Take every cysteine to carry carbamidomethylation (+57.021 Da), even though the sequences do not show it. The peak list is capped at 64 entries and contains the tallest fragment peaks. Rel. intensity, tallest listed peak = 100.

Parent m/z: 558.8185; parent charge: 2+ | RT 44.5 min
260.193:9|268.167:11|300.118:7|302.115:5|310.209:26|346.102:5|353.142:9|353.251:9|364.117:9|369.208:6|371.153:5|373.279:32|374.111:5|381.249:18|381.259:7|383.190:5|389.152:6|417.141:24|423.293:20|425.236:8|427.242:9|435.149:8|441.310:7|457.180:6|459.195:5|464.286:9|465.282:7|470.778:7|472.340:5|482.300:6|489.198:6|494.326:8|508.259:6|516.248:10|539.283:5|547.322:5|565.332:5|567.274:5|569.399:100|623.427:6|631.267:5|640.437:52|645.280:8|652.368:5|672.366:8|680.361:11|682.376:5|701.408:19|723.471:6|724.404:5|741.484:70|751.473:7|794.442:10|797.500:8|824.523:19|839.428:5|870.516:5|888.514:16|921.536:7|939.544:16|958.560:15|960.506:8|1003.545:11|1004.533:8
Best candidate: IDM[+15.9949]TAPVLIK (high)
Calculated monoisotopic mass: 1115.6260 Da
Intensity explained: 60%
Bond coverage: 8 of 9
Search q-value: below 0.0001
Measured neutral mass: 1115.622 Da
Marked peaks: 260.193 (y2), 373.279 (y3), 472.340 (y4), 569.399 (y5), 640.437 (y6), 741.484 (y7), 888.514 (y8), 1003.545 (y9), 645.280 (b6), 723.471 (y7-H2O), 824.523 (y8-CH4SO), 870.516 (y8-H2O), 939.544 (y9-CH4SO), 459.195 (b4-H2O), 680.361 (b7-CH4SO), 839.428 (b8-H2O), 268.167 (int(APV)), 310.209 (int(PVL)), 346.102 (int(DM[+15.9949]T-H2O)), 364.117 (int(DM[+15.9949]T)), 381.249 (int(APVL)), 423.293 (int(PVLI)), 435.149 (int(DM[+15.9949]TA))

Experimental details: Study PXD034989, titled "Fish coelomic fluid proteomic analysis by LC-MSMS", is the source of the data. Protein cleavage by trypsin. Run on timsTOF Pro.